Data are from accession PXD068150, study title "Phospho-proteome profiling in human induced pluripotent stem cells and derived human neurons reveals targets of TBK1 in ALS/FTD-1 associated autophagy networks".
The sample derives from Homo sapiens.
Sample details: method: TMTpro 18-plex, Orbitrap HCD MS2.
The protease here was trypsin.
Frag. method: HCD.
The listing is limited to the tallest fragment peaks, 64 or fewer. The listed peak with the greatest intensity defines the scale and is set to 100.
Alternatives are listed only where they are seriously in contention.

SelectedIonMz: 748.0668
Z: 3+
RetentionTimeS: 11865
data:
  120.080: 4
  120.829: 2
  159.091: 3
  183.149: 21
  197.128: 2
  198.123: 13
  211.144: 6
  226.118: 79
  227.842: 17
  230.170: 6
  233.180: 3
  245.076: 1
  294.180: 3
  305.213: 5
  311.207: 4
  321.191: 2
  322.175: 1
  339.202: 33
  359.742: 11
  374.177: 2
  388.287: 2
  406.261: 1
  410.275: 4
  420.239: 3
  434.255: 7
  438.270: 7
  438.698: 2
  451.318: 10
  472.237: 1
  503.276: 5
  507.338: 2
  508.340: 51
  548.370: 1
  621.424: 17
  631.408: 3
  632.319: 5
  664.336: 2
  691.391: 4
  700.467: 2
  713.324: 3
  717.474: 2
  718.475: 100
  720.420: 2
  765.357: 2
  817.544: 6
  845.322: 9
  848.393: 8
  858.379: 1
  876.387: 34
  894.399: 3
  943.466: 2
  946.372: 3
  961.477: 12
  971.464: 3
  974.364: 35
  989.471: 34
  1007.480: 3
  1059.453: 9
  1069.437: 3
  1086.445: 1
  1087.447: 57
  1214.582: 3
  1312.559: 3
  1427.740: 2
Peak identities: y1 +K(tmtpro) at 451.318, y2 +G at 508.340, y3 +I at 621.424, y4 +P at 718.475, y4++ at 359.742, y5 +V at 817.544, b1 +(tmtpro)-E at 434.255, b4 +S(ph)ED at 845.322, b5 +E at 974.364, b6 +I at 1087.447, b8 +PQ at 1312.559, y4-H2O at 700.467, b2-H3PO4 at 503.276, b3-H3PO4 at 632.319, b5-H3PO4 at 876.387, b6-H3PO4 at 989.471, b6-H2O at 1069.437, b8-H3PO4 at 1214.582, a1 at 406.261, a5 at 946.372, a6 at 1059.453, int(IP-CO) at 183.149, int(VP) at 197.128, int(PQ-CO) at 198.123, int(IP) at 211.144, int(PQ) at 226.118, int(ED) at 245.076, int(IPQ) at 339.202, int(PQLV) at 438.270, tag ion at 305.213
ID: (tmtpro)-ES(ph)EDEIPQLVPIGK(tmtpro) (prob. 0.99)
Modifications: a TMTpro tag on the N-terminus, phosphorylation on S2 and a TMTpro tag on K14
Elemental formula: C84[13C]14H163N18[15N]4O34P
Monoisotopic mass: 2241.1791 Da
Precursor error: -0.2 ppm
Explained intensity: 83%
Bond coverage: 10 of 13
Species: Homo sapiens
Peptide ends: one end was not made by the enzyme
Residues whose order the peaks leave open: S2-D4, P7-Q8